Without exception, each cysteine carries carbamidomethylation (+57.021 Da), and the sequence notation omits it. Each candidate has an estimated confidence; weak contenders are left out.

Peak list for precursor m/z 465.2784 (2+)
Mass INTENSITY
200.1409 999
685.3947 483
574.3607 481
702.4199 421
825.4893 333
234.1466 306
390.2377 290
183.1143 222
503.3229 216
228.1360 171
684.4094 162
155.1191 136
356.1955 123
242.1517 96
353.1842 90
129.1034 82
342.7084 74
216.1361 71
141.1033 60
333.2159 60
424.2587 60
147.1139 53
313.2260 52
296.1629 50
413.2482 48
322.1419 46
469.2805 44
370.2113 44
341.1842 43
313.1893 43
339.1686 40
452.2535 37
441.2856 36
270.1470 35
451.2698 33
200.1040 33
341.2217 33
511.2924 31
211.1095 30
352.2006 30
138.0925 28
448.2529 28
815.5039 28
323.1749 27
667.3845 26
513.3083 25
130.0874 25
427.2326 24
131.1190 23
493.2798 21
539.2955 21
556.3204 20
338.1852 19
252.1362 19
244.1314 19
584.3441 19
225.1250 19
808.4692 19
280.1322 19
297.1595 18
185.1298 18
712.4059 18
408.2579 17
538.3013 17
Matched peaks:
- 147.1139: y1 +K
- 234.1466: y2 +S
- 333.2159: y3 +V
- 390.2377: y4 +G
- 503.3229: y5 +L
- 574.3607: y6 +A
- 702.4199: y7 +Q
- 815.5039: y8 +L
- 408.2579: y8^2
- 228.1360: b2 +NL
- 356.1955: b3 +Q
- 427.2326: b4 +A
- 129.1034: y1-H2O
- 130.0874: y1-NH3
- 216.1361: y2-H2O
- 684.4094: y7-H2O
- 685.3947: y7-NH3
- 342.7084: y7-H2O^2
- 211.1095: b2-NH3
- 338.1852: b3-H2O
- 339.1686: b3-NH3
- 200.1409: a2
- 185.1298: internal AL
- 200.1040: internal QA
- 242.1517: internal LQ
- 244.1314: internal GVS
- 313.1893: internal LQA
- 341.2217: internal ALGV
- 370.2113: internal QALG
Peptide: NLQALGVSK
Confidence: 99%
Chemical formula: C40H72N12O13
Mass error: +8.7 ppm
Intensity explained: 72%
Backbone bonds with an ion: 8 of 8
Protein match: tRNA wybutosine-synthesizing protein 2 homolog (TRMT12, Q53H54)
Protein positions: 346-354
Order not fixed by the main ion series: none

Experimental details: In terms of species, the sample is from Homo sapiens. Protease: trypsin. Method used for fragmentation: HCD.